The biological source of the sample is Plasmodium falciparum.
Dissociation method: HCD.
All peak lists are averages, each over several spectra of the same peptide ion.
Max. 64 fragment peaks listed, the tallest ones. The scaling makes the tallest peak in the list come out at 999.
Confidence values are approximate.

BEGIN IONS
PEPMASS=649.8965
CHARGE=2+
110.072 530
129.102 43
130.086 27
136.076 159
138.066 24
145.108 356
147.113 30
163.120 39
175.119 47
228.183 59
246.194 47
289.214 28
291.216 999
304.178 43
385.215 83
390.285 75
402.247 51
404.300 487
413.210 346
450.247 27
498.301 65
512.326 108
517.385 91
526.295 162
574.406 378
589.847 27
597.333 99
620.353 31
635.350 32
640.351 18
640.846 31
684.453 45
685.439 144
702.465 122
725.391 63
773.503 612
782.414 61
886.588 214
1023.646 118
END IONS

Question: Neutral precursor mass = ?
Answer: 1297.778 Da, the result of (m/z minus 1.00728) times 2.

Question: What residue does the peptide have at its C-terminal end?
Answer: K, lysine.

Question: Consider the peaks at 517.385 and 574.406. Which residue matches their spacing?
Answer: The separation is 57.021, consistent with glycine (G) at residue mass 57.021.

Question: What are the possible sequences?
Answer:
1) (+144.10)-MHIAQGLLK(+144.10)	secure, 99%

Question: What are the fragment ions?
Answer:
mz,ion
291.216,y1 +K(+144.10)
404.300,y2 +L
517.385,y3 +L
574.406,y4 +G
702.465,y5 +Q
773.503,y6 +A
886.588,y7 +I
1023.646,y8 +H
512.326,y8^2
413.210,b2 +(+144.10)-MH
526.295,b3 +I
597.333,b4 +A
725.391,b5 +Q
782.414,b6 +G
685.439,y5-17
385.215,a2
498.301,a3
450.247,internal-HIAQ
110.072,Imm-H
145.108,cleaved tag

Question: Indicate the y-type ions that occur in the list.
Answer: y1, y2, y3, y4, y5, y6, y7 and y8.

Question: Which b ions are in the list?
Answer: b2, b3, b4, b5 and b6.

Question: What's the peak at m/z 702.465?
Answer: You are looking at y5 at m/z 702.465, which corresponds to the last 5 residues (QGLLK), charge 1+.